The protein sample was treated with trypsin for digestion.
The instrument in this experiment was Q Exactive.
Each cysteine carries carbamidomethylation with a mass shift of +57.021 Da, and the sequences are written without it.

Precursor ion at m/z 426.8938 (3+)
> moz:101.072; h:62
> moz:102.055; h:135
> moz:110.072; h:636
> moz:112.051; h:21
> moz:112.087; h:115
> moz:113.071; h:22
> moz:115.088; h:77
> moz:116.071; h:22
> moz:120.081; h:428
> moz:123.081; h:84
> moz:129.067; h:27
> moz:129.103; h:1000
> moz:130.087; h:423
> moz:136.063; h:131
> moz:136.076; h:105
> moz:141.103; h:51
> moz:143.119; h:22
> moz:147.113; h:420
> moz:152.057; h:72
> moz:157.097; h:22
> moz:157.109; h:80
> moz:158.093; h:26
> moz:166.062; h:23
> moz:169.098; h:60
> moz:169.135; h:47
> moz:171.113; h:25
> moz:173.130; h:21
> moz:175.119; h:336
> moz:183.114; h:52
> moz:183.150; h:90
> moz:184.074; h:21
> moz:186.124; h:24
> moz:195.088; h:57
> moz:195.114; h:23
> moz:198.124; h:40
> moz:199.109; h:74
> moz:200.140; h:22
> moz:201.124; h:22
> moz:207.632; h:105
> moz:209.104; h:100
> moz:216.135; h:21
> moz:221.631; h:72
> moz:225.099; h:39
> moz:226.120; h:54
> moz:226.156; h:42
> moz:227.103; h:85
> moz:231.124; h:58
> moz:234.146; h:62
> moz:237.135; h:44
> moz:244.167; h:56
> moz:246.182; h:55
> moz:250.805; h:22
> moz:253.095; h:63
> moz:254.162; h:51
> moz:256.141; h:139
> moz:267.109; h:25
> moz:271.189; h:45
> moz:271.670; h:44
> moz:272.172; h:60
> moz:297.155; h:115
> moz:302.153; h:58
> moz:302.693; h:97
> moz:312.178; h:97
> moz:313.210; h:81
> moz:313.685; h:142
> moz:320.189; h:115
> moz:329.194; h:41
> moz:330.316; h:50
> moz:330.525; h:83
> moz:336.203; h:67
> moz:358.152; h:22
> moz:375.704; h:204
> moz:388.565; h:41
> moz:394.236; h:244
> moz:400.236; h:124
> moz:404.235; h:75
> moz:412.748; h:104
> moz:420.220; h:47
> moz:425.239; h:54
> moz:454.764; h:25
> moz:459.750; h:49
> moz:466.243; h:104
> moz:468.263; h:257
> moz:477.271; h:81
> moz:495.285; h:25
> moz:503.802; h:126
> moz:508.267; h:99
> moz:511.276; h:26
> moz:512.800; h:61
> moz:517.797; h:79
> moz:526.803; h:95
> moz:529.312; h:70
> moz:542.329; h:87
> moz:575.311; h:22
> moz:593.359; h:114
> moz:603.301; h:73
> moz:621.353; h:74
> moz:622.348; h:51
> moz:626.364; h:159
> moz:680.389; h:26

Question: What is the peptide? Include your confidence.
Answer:
  RRES[Phospho]KPAQVK, probability 99%

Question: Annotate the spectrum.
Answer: immonium Q = 101.07; immonium E = 102.06; immonium R-NH3 = 112.09; y1-H2O = 129.10; y1-NH3 = 130.09; y1 = 147.11; b2++ = 157.11; b3++ = 221.63; y2 = 246.18; b4-H3PO4++ = 256.14; y5++ = 271.67; int(PAQ) = 297.16; b2 = 313.21; b5-H3PO4++ = 320.19; precursor-H3PO4+++ = 394.24; b7-H3PO4++ = 404.24; b8-H3PO4++ = 468.26; b4-H3PO4 = 511.28; y9-H3PO4++ = 512.80; b9-H3PO4++ = 517.80; y5 = 542.33

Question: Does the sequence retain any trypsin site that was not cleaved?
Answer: The peptide has 2, after R1 and R2.

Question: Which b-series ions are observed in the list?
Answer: b2 and b3.